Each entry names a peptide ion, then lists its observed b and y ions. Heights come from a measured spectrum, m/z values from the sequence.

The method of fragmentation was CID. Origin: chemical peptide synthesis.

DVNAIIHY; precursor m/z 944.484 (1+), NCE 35
319.14/37 y2; 329.15/9 b3; 400.18/33 b4; 432.22/31 y3; 513.27/40 b5; 545.31/6 y4
616.35/7 y5; 626.35/32 b6; 730.39/9 y6; 763.41/100 b7; 829.46/18 y7

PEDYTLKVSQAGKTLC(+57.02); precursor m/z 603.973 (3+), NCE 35
179.05/5 y1; 227.10/8 b2; 292.13/2 y2; 342.13/14 b3; 389.20/2 y7++; 393.18/2 y3
473.75/9 b8++; 482.25/2 y9++; 505.19/7 b4; 517.26/3 b9++; 521.28/3 y4; 546.30/7 y10++
578.30/22 y5; 581.29/5 b10++; 616.81/2 b11++; 645.32/2 b12++; 649.33/20 y6; 653.36/17 y12++
709.37/7 b13++; 719.32/11 b6; 734.90/26 y13++; 759.89/8 b14++; 777.39/2 y7; 792.41/100 y14++
816.44/37 b15++; 847.42/10 b7; 856.93/33 y15++; 864.42/16 y8; 946.49/4 b8; 963.49/7 y9
1033.52/1 b9; 1091.59/1 y10

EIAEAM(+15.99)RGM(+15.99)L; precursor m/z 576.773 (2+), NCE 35
243.13/13 b2; 279.14/8 y2; 314.17/6 b3; 320.15/2 y5++; 336.16/9 y3; 355.67/3 y6++
409.20/3 b7++; 420.19/24 y7++; 437.71/5 b8++; 443.21/11 b4; 455.71/61 y8++; 492.26/40 y4
511.23/100 b9++; 512.25/45 y9++; 514.25/6 b5; 639.30/34 y5; 661.29/7 b6; 710.33/79 y6
817.39/11 b7; 839.38/34 y7; 874.41/9 b8; 910.41/47 y8; 1021.44/2 b9; 1023.50/6 y9

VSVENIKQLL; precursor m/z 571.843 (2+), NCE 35
187.11/6 b2; 245.19/15 y2; 286.18/4 b3; 373.24/7 y3; 415.22/17 b4; 449.75/28 b8++
478.79/22 y8++; 501.34/59 y4; 506.30/100 b9++; 522.31/6 y9++; 529.26/11 b5; 614.42/15 y5
642.35/52 b6; 728.47/31 y6; 770.44/17 b7; 857.51/28 y7; 898.50/70 b8; 956.58/15 y8
1011.58/30 b9; 1043.61/4 y9

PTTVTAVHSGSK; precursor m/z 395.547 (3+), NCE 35
147.11/2 y1; 199.11/19 b2; 234.14/1 y2; 258.13/20 y5++; 291.17/5 y3; 300.16/3 b3
307.67/11 y6++; 343.19/7 y7++; 378.20/46 y4; 399.22/1 b4; 404.22/4 b8++; 443.24/20 y9++
447.74/6 b9++; 476.25/5 b10++; 493.77/100 y10++; 500.27/5 b5; 515.26/31 y5; 519.76/8 b11++
544.29/41 y11++; 571.31/12 b6; 614.33/14 y6; 670.38/4 b7; 685.36/9 y7; 786.41/24 y8
885.48/3 y9

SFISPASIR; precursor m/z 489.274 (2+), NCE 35
235.11/53 b2; 272.17/5 y5++; 288.20/3 y2; 315.68/1 y6++; 348.19/40 b3; 372.22/14 y7++
375.24/2 y3; 435.22/28 b4; 446.27/3 y4; 543.32/53 y5; 603.31/2 b6; 630.36/93 y6
690.35/10 b7; 743.44/100 y7; 803.43/2 b8

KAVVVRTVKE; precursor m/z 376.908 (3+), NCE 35
148.06/13 y1; 249.18/1 b5++; 276.16/3 y2; 327.23/6 b6++; 398.28/1 b4; 415.76/10 y7++
427.28/7 b8++; 465.29/30 y8++; 476.27/8 y4; 491.33/17 b9++; 497.34/2 b5; 500.81/100 y9++
731.44/2 y6; 754.49/2 b7; 830.51/2 y7; 853.56/3 b8

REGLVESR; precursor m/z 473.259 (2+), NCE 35
175.12/7 y1; 245.63/6 y4++; 262.15/100 y2; 286.15/2 b2; 343.17/2 b3; 386.20/2 b7++
395.21/7 y7++; 456.26/21 b4; 490.26/3 y4; 555.32/12 b5; 660.37/7 y6; 684.37/92 b6
771.40/6 b7; 789.41/9 y7

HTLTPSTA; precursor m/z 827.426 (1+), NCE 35
239.11/10 b2; 278.13/1 y3; 352.20/12 b3; 375.19/55 y4; 453.25/100 b4; 476.24/25 y5
550.30/8 b5; 589.32/8 y6; 637.33/14 b6; 690.37/6 y7; 738.38/36 b7

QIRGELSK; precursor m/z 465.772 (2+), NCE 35
147.11/26 y1; 234.14/32 y2; 347.23/42 y3; 392.72/21 b7++; 398.25/11 b3; 401.74/16 y7++
455.27/11 b4; 476.27/5 y4; 533.29/21 y5; 584.32/63 b5; 689.39/16 y6; 697.40/68 b6
784.43/100 b7; 802.48/32 y7

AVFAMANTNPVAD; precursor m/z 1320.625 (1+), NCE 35
389.22/4 b4; 401.20/4 y4; 515.25/8 y5; 520.26/4 b5; 591.30/6 b6; 616.29/18 y6
705.34/20 b7; 730.34/14 y7; 801.37/6 y8; 806.39/16 b8; 920.43/31 b9; 932.41/10 y9
1003.45/4 y10; 1017.48/18 b10; 1116.55/53 b11; 1150.52/10 y11; 1187.59/100 b12; 1249.59/10 y12

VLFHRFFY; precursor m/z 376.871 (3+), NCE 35
182.08/11 y1; 213.16/13 b2; 249.15/1 b4++; 327.20/2 b5++; 329.15/1 y2; 385.19/6 y5++
400.73/6 b6++; 458.73/100 y6++; 474.27/41 b7++; 515.27/90 y7++; 632.32/3 y4; 769.38/2 y5